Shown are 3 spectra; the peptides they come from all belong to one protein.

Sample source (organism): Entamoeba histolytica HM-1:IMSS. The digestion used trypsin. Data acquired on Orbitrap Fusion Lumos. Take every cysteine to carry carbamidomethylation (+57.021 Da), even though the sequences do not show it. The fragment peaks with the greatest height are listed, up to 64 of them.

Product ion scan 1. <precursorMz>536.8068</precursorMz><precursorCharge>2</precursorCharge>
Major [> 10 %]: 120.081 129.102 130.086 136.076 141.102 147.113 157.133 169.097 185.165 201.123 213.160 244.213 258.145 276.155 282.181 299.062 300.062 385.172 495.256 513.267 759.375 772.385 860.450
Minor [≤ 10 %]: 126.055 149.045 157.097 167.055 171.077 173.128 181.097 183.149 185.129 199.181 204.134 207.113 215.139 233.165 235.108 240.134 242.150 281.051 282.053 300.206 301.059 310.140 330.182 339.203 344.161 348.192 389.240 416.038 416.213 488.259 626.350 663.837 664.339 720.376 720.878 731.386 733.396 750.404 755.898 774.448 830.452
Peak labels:
120.08 immonium F
129.10 y1-H2O
130.09 y1-NH3
147.11 y1
185.17 a2
204.13 y2
213.16 b2
282.18 b3-H2O
310.14 int. PPD
330.18 int. LSF-H2O
348.19 int. LSF
416.21 y4
495.26 y5-H2O
513.27 y5
626.35 y6
860.45 y8
Potential peptides:
#1 VLSFIPPDGK [very strong, 99%]

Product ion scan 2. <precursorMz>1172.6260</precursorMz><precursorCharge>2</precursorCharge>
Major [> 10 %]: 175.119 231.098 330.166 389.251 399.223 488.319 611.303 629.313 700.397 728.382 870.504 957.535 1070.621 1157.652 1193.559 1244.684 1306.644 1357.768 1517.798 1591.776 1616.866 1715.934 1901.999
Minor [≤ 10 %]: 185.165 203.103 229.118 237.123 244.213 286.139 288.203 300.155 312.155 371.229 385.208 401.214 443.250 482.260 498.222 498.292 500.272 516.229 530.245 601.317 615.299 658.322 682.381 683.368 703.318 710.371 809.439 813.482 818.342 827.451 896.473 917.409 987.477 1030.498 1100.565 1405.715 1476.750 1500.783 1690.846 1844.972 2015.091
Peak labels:
175.12 y1
203.10 a2
229.12 int. EV
231.10 b2
286.14 int. GEV
288.20 y2
300.16 int. LGE
312.16 b3-H2O
330.17 b3
371.23 int. LSGI
385.21 int. GEVV
389.25 y3
399.22 int. EVLG
443.25 b4
482.26 b5-H2O
488.32 y4
500.27 b5
601.32 a6
611.30 b6-H2O
629.31 b6
683.37 y6-NH3
700.40 y6
710.37 b7-H2O
728.38 b7
809.44 b8-H2O
813.48 y7
827.45 b8
870.50 y8
957.54 y9
987.48 b9
1070.62 y10
1100.57 b10
1157.65 y11
1244.68 y12
1357.77 y13
1500.78 y14-NH3
1517.80 y14
1616.87 y15
1715.93 y16
1844.97 y17
1902.00 y18
2015.09 y19
Potential peptides:
#1 TEVLGEVVCISSLSGIPDVTLR [very strong, 99%]

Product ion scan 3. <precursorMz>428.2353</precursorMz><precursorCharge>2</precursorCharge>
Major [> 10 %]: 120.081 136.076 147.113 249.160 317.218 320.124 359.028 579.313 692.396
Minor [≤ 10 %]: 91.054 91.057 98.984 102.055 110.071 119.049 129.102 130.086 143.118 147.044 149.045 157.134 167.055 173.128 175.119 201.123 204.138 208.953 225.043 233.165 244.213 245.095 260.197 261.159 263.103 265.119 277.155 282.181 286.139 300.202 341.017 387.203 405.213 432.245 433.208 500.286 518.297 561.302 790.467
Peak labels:
120.08 immonium F
129.10 y1-H2O
130.09 y1-NH3
136.08 immonium Y
147.11 y1
233.17 int. IF-CO
249.16 a2
260.20 y2
261.16 int. IF
263.10 int. FD
277.16 b2
286.14 int. DGI
317.22 y3
320.12 int. FDG
432.25 y4
433.21 int. IFDG
561.30 y5-H2O
579.31 y5
692.40 y6
Potential peptides:
#1 YIFDGIK [very strong, 99%]

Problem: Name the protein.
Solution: Clathrin-adaptor medium chain, putative (EHI_099240, A0A8U0WPK8).

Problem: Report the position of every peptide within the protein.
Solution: TEVLGEVVCISSLSGIPDVTLR (207-228), VLSFIPPDGK (254-263), YIFDGIK (340-346).

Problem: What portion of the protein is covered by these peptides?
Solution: The peptides include 39 of the 426 residues of the protein (9%).